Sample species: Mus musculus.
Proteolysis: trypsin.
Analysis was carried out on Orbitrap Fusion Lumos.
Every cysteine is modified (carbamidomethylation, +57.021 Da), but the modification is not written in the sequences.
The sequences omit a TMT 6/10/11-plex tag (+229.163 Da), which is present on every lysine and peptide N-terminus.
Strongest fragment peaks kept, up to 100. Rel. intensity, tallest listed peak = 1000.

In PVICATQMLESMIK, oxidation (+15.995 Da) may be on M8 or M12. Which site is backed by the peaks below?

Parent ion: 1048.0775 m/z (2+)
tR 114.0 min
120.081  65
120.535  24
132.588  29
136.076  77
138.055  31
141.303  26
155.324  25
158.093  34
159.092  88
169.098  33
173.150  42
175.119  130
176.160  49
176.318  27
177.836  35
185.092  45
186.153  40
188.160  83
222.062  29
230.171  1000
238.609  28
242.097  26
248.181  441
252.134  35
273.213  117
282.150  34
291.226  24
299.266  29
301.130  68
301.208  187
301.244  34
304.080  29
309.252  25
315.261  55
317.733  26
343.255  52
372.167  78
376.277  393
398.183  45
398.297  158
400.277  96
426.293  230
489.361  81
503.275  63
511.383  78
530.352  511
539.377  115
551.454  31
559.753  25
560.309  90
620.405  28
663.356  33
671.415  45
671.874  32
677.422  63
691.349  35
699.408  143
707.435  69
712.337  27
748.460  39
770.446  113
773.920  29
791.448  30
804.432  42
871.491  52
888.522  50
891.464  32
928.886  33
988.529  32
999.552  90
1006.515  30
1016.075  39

It sits on M8: PVICATQM[Oxidation]LESMIK. The site that agrees with y3 at 620.405 and y4 at 707.435 is M8 and not M12.

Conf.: secure
Peak annotations: intact tag = 230.171; y1 = 376.277; a2 = 398.297; b2 = 426.293; y2 = 489.361; a3 = 511.383; b3 = 539.377; y3 = 620.405; y9(2+) = 663.356; a4 = 671.415; b4 = 699.408; y4 = 707.435; b5 = 770.446; b6 = 871.491; b7 = 999.552; prec-64(2+) = 1016.075